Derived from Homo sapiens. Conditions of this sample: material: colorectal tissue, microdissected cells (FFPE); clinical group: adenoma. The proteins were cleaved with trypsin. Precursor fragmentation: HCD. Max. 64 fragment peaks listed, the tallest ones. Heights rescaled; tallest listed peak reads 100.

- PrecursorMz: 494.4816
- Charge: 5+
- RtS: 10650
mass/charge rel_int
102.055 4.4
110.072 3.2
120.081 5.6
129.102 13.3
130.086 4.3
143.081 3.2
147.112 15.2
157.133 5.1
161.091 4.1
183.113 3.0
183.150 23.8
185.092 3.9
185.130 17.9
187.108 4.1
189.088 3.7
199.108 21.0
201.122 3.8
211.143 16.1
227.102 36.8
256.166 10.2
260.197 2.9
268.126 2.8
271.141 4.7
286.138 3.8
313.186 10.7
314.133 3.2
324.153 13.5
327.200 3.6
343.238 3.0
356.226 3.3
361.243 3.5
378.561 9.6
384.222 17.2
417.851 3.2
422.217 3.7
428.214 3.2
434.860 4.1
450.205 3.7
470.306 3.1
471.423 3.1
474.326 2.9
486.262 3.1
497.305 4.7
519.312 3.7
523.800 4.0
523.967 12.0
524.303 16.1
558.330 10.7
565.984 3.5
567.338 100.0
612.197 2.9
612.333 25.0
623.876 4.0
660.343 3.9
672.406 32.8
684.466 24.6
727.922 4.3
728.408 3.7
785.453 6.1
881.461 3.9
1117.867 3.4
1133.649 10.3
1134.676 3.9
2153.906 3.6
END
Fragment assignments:
  147.112 y1
  260.197 y2
  361.243 y3
  474.326 y4
  684.466 y6
  1133.649 y10
  567.338 y10++
  378.561 y10+++
  623.876 y11++
  672.406 y12++
  785.453 y14++
  523.967 y14+++
  185.130 b2
  256.166 b3
  327.200 b4
  384.222 b5
  497.305 b6
  612.333 b7
  129.102 y1-H2O
  130.086 y1-NH3
  343.238 y3-H2O
  558.330 y10-H2O++
  727.922 y13-H2O++
  728.408 y13-NH3++
  881.461 b10-H2O
  157.133 a2
  356.226 a5
  143.081 internal AA
  161.091 internal TS-CO
  183.113 internal VT-H2O
  183.150 internal PL-CO
  185.092 internal SP
  189.088 internal TS
  199.108 internal PT
  201.122 internal VT
  211.143 internal PL
  227.102 internal PE
  271.141 internal AAAG
  286.138 internal GLD
  313.186 internal AAGL
  314.133 internal SPE
  324.153 internal PEP
  450.205 internal PTNH
  660.343 internal PLPTNH
  102.055 imm E
  110.072 imm H
  524.303 y14+++ M+1
Putative peptide: IAAAGLDVTSPEPLPTNHPLLTLK
Conf.: 99%
Modified residues: none
Formula: C112H186N28O34
Precursor mass error: +1.2 ppm
Share of listed intensity explained: 90%
Bond coverage: 15 of 23
Protein's organism: Homo sapiens
Residues whose order the peaks leave open: I1-A2, V8-S10, P11-E12, P15-H18, P19-L20